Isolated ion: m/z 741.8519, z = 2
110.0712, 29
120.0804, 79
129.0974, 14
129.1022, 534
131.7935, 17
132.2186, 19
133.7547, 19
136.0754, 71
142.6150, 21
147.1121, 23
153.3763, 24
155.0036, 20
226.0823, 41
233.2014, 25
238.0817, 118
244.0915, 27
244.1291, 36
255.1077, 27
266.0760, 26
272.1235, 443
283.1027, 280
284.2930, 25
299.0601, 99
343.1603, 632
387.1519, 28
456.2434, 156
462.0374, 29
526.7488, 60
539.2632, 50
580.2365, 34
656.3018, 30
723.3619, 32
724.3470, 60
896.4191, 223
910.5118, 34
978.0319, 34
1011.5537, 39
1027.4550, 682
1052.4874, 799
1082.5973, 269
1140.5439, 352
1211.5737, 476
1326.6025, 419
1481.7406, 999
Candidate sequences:
1. (cam)-VDALMDEINFMK, probability 80%
Measured neutral mass: 1481.689 Da
Annotation: 120.0804 imm. F | 129.1022 a1 | 147.1121 y1 | 244.1291 a2 | 272.1235 b2 | 343.1603 b3 | 456.2434 b4 | 539.2632 y4 | 896.4191 y7 | 1027.4550 y8 | 1140.5439 y9 | 1211.5737 y10 | 1326.6025 y11

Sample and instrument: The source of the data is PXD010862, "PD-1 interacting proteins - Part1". The material is from Mus musculus. Short-term expanded CD4+ T cells were lysed in n-dodecyl-β-maltoside buffer. Affinity purification was on Strep-Tactin beads with D-biotin elution, then tryptic digestion. Analysis was on an Orbitrap Fusion Lumos using DDA HCD for the spectral library and SWATH-MS for quantification. The peptides result from digestion with trypsin. The mass spectrometer used for acquisition was Orbitrap Fusion Lumos. Note that fragments of known charge are reported as if singly charged.